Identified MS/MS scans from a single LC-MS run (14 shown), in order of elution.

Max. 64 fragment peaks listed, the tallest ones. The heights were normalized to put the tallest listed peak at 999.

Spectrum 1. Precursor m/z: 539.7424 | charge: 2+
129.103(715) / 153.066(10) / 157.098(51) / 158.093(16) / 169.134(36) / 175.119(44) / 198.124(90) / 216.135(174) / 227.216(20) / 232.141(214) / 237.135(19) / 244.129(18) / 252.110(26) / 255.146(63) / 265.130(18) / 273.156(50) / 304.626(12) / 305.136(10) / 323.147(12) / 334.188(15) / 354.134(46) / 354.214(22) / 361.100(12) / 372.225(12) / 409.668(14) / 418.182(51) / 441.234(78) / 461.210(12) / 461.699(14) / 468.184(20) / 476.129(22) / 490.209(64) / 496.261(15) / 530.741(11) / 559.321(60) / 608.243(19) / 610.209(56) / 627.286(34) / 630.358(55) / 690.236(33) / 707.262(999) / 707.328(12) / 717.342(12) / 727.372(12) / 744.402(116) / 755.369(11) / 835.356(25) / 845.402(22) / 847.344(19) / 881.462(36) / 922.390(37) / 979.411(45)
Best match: VGSKPC[+45.9877]NDGR
Confidence in the match: probable
Identified fragments: 175.119 y(1) | 232.141 y(2) | 461.210 y(4) | 610.209 y(5) | 707.262 y(6) | 354.134 y(6)++ | 835.356 y(7) | 418.182 y(7)++ | 922.390 y(8) | 461.699 y(8)++ | 979.411 y(9) | 490.209 y(9)++ | 157.098 b(2) | 244.129 b(3) | 372.225 b(4) | 847.344 b(8) | 158.093 y(1)-NH3 | 690.236 y(6)-NH3 | 409.668 y(7)-NH3++ | 354.214 b(4)-H2O | 129.103 a(2) | 216.135 a(3) | 530.741 parent-H2O++ | 255.146 GSK-H2O internal | 273.156 GSK internal | 361.100 PC[+45.9877]N internal | 476.129 PC[+45.9877]ND internal

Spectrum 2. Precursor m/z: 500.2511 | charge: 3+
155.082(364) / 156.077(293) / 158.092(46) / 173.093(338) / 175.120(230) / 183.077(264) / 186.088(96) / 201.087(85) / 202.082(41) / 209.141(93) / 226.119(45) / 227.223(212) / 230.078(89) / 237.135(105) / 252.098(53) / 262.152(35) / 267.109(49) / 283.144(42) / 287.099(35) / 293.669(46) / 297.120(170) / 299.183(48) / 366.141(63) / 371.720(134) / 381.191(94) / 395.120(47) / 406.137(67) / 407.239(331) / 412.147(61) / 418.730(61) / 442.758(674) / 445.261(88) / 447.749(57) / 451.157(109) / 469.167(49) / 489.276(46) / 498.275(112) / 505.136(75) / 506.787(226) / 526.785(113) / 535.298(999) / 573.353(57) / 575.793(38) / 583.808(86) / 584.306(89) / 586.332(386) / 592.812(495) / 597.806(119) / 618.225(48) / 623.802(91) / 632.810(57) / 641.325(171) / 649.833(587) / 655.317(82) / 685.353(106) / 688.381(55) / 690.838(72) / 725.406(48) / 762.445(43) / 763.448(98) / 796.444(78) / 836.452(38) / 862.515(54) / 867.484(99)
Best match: EANDGQAARPNLSR
Confidence in the match: secure
Identified fragments: 175.120 y(1) | 262.152 y(2) | 489.276 y(4) | 586.332 y(5) | 293.669 y(5)++ | 371.720 y(6)++ | 407.239 y(7)++ | 442.758 y(8)++ | 506.787 y(9)++ | 535.298 y(10)++ | 592.812 y(11)++ | 649.833 y(12)++ | 685.353 y(13)++ | 201.087 b(2) | 158.092 y(1)-NH3 | 725.406 y(6)-NH3 | 796.444 y(7)-NH3 | 867.484 y(8)-NH3 | 498.275 y(9)-NH3++ | 526.785 y(10)-NH3++ | 583.808 y(11)-H2O++ | 641.325 y(12)-NH3++ | 183.077 b(2)-H2O | 297.120 b(3)-H2O | 412.147 b(4)-H2O | 469.167 b(5)-H2O | 173.093 a(2) | 186.088 AN internal | 202.082 ND-CO internal | 230.078 ND internal | 287.099 NDG internal | 299.183 AAR internal | 584.306 y(11)-H2O++ M+1

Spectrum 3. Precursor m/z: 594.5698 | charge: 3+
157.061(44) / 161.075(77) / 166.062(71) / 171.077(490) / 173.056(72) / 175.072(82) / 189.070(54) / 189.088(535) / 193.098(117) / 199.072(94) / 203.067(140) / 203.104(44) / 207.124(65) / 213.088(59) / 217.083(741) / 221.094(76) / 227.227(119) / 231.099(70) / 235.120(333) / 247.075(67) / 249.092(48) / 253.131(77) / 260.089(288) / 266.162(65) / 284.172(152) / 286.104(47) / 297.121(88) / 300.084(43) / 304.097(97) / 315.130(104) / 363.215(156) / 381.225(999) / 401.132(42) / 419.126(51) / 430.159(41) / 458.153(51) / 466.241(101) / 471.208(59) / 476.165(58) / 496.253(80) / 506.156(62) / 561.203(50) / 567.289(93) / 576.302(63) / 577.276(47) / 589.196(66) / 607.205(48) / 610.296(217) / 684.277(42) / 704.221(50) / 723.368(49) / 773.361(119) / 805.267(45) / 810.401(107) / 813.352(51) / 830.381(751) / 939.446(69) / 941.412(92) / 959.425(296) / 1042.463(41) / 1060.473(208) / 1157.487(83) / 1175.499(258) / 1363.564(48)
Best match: TDSDGMDTEGYNDPHK
Confidence in the match: secure
Identified fragments: 284.172 y(2) | 381.225 y(3) | 496.253 y(4) | 610.296 y(5) | 773.361 y(6) | 830.381 y(7) | 959.425 y(8) | 1060.473 y(9) | 1175.499 y(10) | 1363.564 y(12) | 217.083 b(2) | 476.165 b(5) | 607.205 b(6) | 266.162 y(2)-H2O | 363.215 y(3)-H2O | 813.352 y(7)-NH3 | 941.412 y(8)-H2O | 471.208 y(8)-H2O++ | 1042.463 y(9)-H2O | 1157.487 y(10)-H2O | 199.072 b(2)-H2O | 286.104 b(3)-H2O | 401.132 b(4)-H2O | 458.153 b(5)-H2O | 589.196 b(6)-H2O | 704.221 b(7)-H2O | 805.267 b(8)-H2O | 189.088 a(2) | 161.075 GM-CO internal | 173.056 DG internal | 175.072 DS-CO internal | 189.070 GM internal | 193.098 GY-CO internal | 203.067 DS internal | 203.104 TE-CO internal | 207.124 PH-CO internal | 213.088 DP internal | 221.094 GY internal | 231.099 TE internal | 235.120 PH internal | 247.075 MD internal | 260.089 SDG internal | 304.097 DGM internal | 419.126 DGMD internal

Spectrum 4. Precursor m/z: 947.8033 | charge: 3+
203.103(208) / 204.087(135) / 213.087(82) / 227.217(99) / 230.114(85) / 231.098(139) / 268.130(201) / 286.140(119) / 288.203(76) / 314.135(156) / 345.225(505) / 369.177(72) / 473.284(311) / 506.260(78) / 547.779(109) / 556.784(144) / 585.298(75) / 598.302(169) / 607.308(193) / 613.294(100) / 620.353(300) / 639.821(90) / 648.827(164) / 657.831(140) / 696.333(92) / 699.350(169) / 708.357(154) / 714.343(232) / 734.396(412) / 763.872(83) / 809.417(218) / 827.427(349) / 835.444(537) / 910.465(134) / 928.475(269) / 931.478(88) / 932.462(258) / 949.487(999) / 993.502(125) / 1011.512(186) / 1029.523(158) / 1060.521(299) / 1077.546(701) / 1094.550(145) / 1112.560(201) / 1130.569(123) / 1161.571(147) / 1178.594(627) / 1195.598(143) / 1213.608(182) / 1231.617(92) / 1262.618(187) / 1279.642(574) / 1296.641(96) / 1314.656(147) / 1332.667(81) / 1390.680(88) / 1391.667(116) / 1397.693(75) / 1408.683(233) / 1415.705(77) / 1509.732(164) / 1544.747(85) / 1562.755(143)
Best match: SVTSTHTITTTTTTETTQNTNFQGIR
Confidence in the match: secure
Identified fragments: 288.203 y(2) | 345.225 y(3) | 473.284 y(4) | 620.353 y(5) | 734.396 y(6) | 835.444 y(7) | 949.487 y(8) | 1077.546 y(9) | 1178.594 y(10) | 1279.642 y(11) | 1408.683 y(12) | 1509.732 y(13) | 613.294 b(6) | 714.343 b(7) | 827.427 b(8) | 928.475 b(9) | 1029.523 b(10) | 1130.569 b(11) | 1231.617 b(12) | 1332.667 b(13) | 1562.755 b(15) | 931.478 y(8)-H2O | 932.462 y(8)-NH3 | 1060.521 y(9)-NH3 | 1161.571 y(10)-NH3 | 1262.618 y(11)-NH3 | 1390.680 y(12)-H2O | 1391.667 y(12)-NH3 | 696.333 b(7)-H2O | 809.417 b(8)-H2O | 910.465 b(9)-H2O | 1011.512 b(10)-H2O | 506.260 b(10)-H2O++ | 1112.560 b(11)-H2O | 556.784 b(11)-H2O++ | 1213.608 b(12)-H2O | 607.308 b(12)-H2O++ | 1314.656 b(13)-H2O | 657.831 b(13)-H2O++ | 1415.705 b(14)-H2O | 708.357 b(14)-H2O++ | 1544.747 b(15)-H2O | 585.298 a(6) | 203.103 TT internal | 213.087 TE-H2O internal | 230.114 TQ internal | 231.098 TE internal

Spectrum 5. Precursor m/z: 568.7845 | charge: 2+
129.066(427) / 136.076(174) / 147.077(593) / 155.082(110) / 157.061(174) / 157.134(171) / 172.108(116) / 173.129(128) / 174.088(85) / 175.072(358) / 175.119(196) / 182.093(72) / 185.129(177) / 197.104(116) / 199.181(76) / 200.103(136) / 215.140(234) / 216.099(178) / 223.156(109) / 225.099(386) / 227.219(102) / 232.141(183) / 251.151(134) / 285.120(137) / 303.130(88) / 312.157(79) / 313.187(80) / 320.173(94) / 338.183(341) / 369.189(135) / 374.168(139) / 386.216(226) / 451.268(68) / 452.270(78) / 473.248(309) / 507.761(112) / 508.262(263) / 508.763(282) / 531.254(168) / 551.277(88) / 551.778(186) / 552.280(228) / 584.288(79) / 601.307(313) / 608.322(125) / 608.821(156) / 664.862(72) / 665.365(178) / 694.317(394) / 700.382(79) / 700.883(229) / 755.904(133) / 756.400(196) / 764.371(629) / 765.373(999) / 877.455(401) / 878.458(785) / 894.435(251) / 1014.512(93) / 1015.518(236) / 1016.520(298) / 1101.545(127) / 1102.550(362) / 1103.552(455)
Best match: ELSIYSPDGR
Confidence in the match: probable
Identified fragments: 175.119 y(1) | 232.141 y(2) | 531.254 y(5) | 694.317 y(6) | 894.435 y(8) | 312.157 b(3)-H2O | 215.140 a(2) | 136.076 imm Y
Likely co-fragmented peptide: SSQALLSHLYQSPNR, charge 3, m/z 567.63; its peaks: 175.072 b(2) | 303.130 b(3) | 374.168 b(4) | 386.216 y(3) | 473.248 y(4) | 601.307 y(5) | 764.371 y(6) | 877.455 y(7) | 1014.512 y(8) | 1101.545 y(9)

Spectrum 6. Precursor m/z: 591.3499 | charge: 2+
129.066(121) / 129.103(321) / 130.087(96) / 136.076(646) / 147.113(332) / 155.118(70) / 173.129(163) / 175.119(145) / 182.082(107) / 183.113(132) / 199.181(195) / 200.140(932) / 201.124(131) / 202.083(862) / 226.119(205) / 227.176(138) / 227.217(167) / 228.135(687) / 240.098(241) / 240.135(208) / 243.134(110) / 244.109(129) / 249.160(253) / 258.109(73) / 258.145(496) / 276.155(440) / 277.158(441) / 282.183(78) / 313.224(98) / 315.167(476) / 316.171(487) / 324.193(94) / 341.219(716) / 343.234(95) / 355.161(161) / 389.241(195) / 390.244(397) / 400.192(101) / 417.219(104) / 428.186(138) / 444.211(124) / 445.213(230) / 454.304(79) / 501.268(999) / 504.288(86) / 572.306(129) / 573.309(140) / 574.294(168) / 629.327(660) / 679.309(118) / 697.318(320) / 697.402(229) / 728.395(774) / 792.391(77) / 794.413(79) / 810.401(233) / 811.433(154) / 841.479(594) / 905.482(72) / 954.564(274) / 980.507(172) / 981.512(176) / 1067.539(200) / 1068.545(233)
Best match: NLLLVGAPQEK
Confidence in the match: secure
Identified fragments: 147.113 y(1) | 276.155 y(2) | 501.268 y(4) | 572.306 y(5) | 629.327 y(6) | 315.167 y(6)++ | 728.395 y(7) | 841.479 y(8) | 954.564 y(9) | 228.135 b(2) | 341.219 b(3) | 454.304 b(4) | 129.103 y(1)-H2O | 130.087 y(1)-NH3 | 258.145 y(2)-H2O | 324.193 b(3)-NH3 | 200.140 a(2) | 313.224 a(3) | 129.066 GA internal | 199.181 LL-CO internal | 226.119 PQ internal | 227.176 LL internal | 240.098 QE-H2O internal | 258.109 QE internal | 355.161 PQE internal

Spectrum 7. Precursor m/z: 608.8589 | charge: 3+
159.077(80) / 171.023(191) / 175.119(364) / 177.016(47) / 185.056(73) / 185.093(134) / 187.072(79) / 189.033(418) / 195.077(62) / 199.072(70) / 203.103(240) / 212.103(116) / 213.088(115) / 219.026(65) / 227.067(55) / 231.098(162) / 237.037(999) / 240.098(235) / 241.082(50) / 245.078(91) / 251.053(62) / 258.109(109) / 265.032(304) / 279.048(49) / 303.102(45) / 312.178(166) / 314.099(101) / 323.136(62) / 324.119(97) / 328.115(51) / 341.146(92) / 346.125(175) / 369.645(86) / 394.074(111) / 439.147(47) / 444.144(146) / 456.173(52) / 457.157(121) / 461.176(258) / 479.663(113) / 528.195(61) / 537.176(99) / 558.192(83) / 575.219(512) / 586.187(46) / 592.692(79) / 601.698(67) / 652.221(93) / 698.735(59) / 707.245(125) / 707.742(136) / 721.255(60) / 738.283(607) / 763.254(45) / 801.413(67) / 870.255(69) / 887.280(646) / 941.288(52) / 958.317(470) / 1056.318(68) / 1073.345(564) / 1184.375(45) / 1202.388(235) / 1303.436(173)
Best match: DC[+45.9877]EQTEDAC[+45.9877]YNC[+45.9877]HR
Confidence in the match: probable
Identified fragments: 175.119 y(1) | 312.178 y(2) | 461.176 y(3) | 575.219 y(4) | 738.283 y(5) | 369.645 y(5)++ | 887.280 y(6) | 444.144 y(6)++ | 958.317 y(7) | 479.663 y(7)++ | 1073.345 y(8) | 537.176 y(8)++ | 1202.388 y(9) | 601.698 y(9)++ | 1303.436 y(10) | 652.221 y(10)++ | 265.032 b(2) | 394.074 b(3) | 558.192 y(4)-NH3 | 721.255 y(5)-NH3 | 870.255 y(6)-NH3 | 941.288 y(7)-NH3 | 1056.318 y(8)-NH3 | 1184.375 y(9)-H2O | 592.692 y(9)-H2O++ | 707.245 y(11)-H2O++ | 707.742 y(11)-NH3++ | 237.037 a(2) | 159.077 DA-CO internal | 187.072 DA internal | 203.103 TE-CO internal | 213.088 TE-H2O internal | 227.067 ED-H2O internal | 231.098 TE internal | 240.098 EQ-H2O internal | 245.078 ED internal | 251.053 C[+45.9877]E-CO internal | 258.109 EQ internal | 279.048 C[+45.9877]E internal | 328.115 TED-H2O internal | 346.125 TED internal

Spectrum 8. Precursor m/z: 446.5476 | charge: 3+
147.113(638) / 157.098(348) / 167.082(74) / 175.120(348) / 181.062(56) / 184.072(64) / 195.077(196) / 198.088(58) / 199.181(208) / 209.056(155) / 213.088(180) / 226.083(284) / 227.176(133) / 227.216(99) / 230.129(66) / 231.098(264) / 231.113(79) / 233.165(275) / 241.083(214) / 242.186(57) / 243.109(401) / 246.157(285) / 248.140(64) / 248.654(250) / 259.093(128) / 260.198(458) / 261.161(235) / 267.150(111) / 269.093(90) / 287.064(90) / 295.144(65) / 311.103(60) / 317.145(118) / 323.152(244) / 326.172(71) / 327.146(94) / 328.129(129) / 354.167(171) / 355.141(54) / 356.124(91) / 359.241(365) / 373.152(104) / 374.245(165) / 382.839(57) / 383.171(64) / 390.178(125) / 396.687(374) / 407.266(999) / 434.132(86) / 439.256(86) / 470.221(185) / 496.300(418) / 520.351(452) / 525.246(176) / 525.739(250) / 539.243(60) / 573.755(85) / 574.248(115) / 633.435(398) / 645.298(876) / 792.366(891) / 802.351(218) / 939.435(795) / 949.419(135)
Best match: GVNQFFC[+45.9877]HLAR
Confidence in the match: probable
Identified fragments: 175.120 y(1) | 246.157 y(2) | 359.241 y(3) | 496.300 y(4) | 248.654 y(4)++ | 645.298 y(5) | 323.152 y(5)++ | 792.366 y(6) | 396.687 y(6)++ | 939.435 y(7) | 470.221 y(7)++ | 157.098 b(2) | 525.739 y(8)-NH3++ | 390.178 NQF internal | 434.132 FC[+45.9877]H internal

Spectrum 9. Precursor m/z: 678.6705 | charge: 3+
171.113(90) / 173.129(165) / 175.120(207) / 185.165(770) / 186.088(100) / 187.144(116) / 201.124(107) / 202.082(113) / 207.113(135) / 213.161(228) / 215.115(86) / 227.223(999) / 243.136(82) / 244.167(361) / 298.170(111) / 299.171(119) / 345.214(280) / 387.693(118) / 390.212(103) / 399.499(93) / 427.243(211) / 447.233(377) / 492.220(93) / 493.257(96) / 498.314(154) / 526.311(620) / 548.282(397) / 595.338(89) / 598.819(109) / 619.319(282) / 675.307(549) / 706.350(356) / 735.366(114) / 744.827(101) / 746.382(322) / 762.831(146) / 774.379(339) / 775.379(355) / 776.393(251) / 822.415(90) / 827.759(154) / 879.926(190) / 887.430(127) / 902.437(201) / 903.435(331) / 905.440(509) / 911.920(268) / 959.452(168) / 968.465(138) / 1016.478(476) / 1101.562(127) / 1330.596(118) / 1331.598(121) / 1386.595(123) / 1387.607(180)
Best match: RGVNVC[+45.9877]VQNIESNVMTPK
Confidence in the match: probable
Identified fragments: 244.167 y(2) | 345.214 y(3) | 776.393 y(7) | 905.440 y(8) | 427.243 b(4) | 526.311 b(5) | 675.307 b(6) | 774.379 b(7) | 387.693 b(7)++ | 902.437 b(8) | 1016.478 b(9) | 887.430 y(8)-H2O | 498.314 a(5) | 746.382 a(7)

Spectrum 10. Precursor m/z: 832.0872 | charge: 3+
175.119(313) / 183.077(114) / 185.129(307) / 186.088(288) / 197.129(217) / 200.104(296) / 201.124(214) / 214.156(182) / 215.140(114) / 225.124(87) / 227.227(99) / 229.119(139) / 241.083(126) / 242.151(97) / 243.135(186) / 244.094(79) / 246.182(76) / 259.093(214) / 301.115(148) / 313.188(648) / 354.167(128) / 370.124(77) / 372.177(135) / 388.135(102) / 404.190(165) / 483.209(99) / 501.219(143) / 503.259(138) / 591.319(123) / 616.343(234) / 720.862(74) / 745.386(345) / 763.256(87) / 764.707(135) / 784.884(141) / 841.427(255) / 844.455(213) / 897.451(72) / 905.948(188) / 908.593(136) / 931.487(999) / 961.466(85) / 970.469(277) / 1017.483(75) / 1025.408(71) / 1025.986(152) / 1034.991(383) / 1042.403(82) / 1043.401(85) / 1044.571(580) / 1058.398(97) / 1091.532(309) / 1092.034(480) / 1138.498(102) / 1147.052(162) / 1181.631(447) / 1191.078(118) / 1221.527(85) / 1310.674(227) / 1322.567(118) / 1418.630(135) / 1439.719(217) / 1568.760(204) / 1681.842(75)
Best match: IAQLEEELEEEHLSVELVNDR
Confidence in the match: secure
Identified fragments: 175.119 y(1) | 404.190 y(3) | 503.259 y(4) | 616.343 y(5) | 745.386 y(6) | 844.455 y(7) | 931.487 y(8) | 1044.571 y(9) | 1181.631 y(10) | 591.319 y(10)++ | 1310.674 y(11) | 1439.719 y(12) | 1568.760 y(13) | 784.884 y(13)++ | 1681.842 y(14) | 841.427 y(14)++ | 905.948 y(15)++ | 970.469 y(16)++ | 1034.991 y(17)++ | 1091.532 y(18)++ | 1191.078 y(20)++ | 185.129 b(2) | 313.188 b(3) | 961.466 y(16)-H2O++ | 1025.986 y(17)-H2O++ | 1147.052 y(19)-NH3++ | 200.104 AQ internal | 201.124 LS internal | 214.156 QL-CO internal | 215.140 LE-CO internal | 225.124 LE-H2O internal | 229.119 VE internal | 241.083 EE-H2O internal | 242.151 QL internal | 243.135 LE internal | 259.093 EE internal | 354.167 LEE-H2O internal | 370.124 EEE-H2O internal | 372.177 LEE internal | 388.135 EEE internal | 501.219 LEEE internal | 1092.034 y(18)++ M+1

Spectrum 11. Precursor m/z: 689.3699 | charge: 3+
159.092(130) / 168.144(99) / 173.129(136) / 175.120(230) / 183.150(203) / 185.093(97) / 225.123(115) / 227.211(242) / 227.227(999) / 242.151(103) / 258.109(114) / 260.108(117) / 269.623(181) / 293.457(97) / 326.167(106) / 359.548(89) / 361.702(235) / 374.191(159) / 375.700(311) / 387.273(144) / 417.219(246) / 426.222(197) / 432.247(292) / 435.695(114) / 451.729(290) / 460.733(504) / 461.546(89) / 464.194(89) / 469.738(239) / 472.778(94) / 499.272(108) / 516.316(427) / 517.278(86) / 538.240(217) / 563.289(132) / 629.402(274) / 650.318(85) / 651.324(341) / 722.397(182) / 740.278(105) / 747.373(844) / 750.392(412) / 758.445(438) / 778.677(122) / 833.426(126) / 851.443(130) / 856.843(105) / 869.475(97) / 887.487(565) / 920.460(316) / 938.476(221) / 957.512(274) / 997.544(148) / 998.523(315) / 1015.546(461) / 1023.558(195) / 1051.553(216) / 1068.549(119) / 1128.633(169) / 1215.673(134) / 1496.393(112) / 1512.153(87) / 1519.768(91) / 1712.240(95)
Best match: HREDLVTSLQEELELVR
Confidence in the match: secure
Identified fragments: 175.120 y(1) | 387.273 y(3) | 516.316 y(4) | 629.402 y(5) | 758.445 y(6) | 887.487 y(7) | 1015.546 y(8) | 1128.633 y(9) | 1215.673 y(10) | 538.240 b(4) | 269.623 b(4)++ | 651.324 b(5) | 326.167 b(5)++ | 750.392 b(6) | 375.700 b(6)++ | 851.443 b(7) | 426.222 b(7)++ | 938.476 b(8) | 469.738 b(8)++ | 1051.553 b(9) | 869.475 y(7)-H2O | 997.544 y(8)-H2O | 998.523 y(8)-NH3 | 499.272 y(8)-H2O++ | 833.426 b(7)-H2O | 417.219 b(7)-H2O++ | 920.460 b(8)-H2O | 460.733 b(8)-H2O++ | 517.278 b(9)-H2O++ | 722.397 a(6) | 1023.558 a(9) | 242.151 LQ internal | 258.109 QE internal

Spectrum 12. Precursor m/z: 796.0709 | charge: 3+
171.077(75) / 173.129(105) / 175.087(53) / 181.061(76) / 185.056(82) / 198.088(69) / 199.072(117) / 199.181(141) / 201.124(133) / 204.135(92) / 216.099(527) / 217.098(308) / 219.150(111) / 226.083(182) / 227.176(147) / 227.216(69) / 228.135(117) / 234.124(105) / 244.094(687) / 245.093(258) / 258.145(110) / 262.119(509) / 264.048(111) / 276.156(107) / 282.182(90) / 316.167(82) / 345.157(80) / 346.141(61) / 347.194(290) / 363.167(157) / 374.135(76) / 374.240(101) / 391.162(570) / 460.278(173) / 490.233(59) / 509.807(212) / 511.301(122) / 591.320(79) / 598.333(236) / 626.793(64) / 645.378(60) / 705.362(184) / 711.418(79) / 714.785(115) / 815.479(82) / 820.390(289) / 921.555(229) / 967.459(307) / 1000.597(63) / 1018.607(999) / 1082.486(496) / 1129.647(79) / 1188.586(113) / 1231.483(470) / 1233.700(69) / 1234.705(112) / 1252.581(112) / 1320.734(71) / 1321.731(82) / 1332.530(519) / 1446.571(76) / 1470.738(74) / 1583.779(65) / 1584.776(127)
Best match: NEFVSLINC[+45.9877]SSQPPLISHGIGK
Confidence in the match: probable
Identified fragments: 204.135 y(2) | 374.240 y(4) | 511.301 y(5) | 598.333 y(6) | 711.418 y(7) | 921.555 y(9) | 1018.607 y(10) | 509.807 y(10)++ | 1233.700 y(12) | 1320.734 y(13) | 1583.779 y(15) | 244.094 b(2) | 391.162 b(3) | 490.233 b(4) | 1000.597 y(10)-H2O | 1129.647 y(11)-NH3 | 226.083 b(2)-H2O | 374.135 b(3)-NH3 | 216.099 a(2) | 363.167 a(3) | 173.129 SL-CO internal | 199.181 LI-CO internal | 201.124 SL internal | 227.176 LI internal | 228.135 IN internal | 264.048 NC[+45.9877] internal | 645.378 PPLISH internal | 1321.731 y(13) M+1

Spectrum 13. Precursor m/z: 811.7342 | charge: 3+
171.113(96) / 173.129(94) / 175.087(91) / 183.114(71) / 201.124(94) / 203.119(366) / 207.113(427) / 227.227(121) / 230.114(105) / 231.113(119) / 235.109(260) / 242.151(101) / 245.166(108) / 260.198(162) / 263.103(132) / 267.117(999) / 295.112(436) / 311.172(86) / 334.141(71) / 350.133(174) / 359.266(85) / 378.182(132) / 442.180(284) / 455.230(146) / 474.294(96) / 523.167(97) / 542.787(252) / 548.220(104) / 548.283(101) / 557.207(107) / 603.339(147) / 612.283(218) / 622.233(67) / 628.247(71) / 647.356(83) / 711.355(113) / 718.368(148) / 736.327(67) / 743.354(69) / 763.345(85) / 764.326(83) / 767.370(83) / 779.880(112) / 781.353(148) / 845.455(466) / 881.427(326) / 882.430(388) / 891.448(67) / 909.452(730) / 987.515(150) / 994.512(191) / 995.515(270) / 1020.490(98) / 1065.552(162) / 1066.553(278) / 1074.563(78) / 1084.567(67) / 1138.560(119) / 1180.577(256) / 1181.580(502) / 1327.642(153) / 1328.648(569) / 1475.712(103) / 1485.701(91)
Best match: SFDFGNISSLQVTQPTVGM[+15.9949]NFK
Confidence in the match: probable
Identified fragments: 612.283 y(5) | 711.355 y(6) | 909.452 y(8) | 455.230 y(8)++ | 1138.560 y(10) | 235.109 b(2) | 350.133 b(3) | 781.353 b(7) | 548.283 y(5)-CH4SO | 647.356 y(6)-CH4SO | 845.455 y(8)-CH4SO | 891.448 y(8)-H2O | 1020.490 y(9)-NH3 | 1074.563 y(10)-CH4SO | 763.345 b(7)-H2O | 764.326 b(7)-NH3 | 207.113 a(2)
Likely co-fragmented peptide: M[+15.9949]FFDALYDEDVIK, charge 2, m/z 811.38; its peaks: 260.198 y(2) | 295.112 b(2) | 359.266 y(3) | 442.180 b(3) | 474.294 y(4) | 557.207 b(4) | 603.339 y(5) | 628.247 b(5) | 718.368 y(6) | 881.427 y(7) | 994.512 y(8) | 1065.552 y(9) | 1180.577 y(10) | 1327.642 y(11)

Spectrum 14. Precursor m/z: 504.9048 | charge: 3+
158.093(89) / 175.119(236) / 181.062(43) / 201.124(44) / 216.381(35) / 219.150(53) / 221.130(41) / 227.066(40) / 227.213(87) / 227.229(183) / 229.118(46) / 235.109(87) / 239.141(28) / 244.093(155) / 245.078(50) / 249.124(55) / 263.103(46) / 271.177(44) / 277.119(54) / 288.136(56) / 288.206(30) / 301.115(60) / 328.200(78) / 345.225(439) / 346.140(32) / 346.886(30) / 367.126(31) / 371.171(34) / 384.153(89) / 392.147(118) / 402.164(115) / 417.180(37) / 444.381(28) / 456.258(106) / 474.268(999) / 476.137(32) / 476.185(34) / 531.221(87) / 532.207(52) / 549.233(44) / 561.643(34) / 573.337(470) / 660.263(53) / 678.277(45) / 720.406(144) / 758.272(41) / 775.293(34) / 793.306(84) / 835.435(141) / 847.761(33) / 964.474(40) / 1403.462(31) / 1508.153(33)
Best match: DQGTFEDFVEGLR
Confidence in the match: secure
Identified fragments: 175.119 y(1) | 288.206 y(2) | 345.225 y(3) | 474.268 y(4) | 573.337 y(5) | 720.406 y(6) | 835.435 y(7) | 964.474 y(8) | 244.093 b(2) | 301.115 b(3) | 402.164 b(4) | 549.233 b(5) | 678.277 b(6) | 793.306 b(7) | 158.093 y(1)-NH3 | 271.177 y(2)-NH3 | 328.200 y(3)-NH3 | 456.258 y(4)-H2O | 227.066 b(2)-NH3 | 384.153 b(4)-H2O | 531.221 b(5)-H2O | 532.207 b(5)-NH3 | 660.263 b(6)-H2O | 775.293 b(7)-H2O | 201.124 VE-CO internal | 221.130 TF-CO internal | 229.118 VE internal | 235.109 DF-CO internal | 245.078 ED internal | 249.124 TF internal | 263.103 DF internal | 277.119 FE internal | 392.147 FED internal

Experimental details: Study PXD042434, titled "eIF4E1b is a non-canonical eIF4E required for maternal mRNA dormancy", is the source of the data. Derived from Danio rerio. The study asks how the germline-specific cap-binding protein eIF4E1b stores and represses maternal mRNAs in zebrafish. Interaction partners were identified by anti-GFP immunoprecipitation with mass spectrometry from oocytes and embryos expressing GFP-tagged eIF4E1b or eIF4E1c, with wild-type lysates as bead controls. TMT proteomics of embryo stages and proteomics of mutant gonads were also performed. Anti-GFP agarose immunoprecipitation from oocyte or embryo lysates, on-bead tryptic digestion; nanoLC (PepMap C18, 120 min gradient) on Orbitrap Exploris 480 or Orbitrap Eclipse with FAIMS, data-dependent acquisition. Protease used: trypsin. Fragmentation technique: HCD.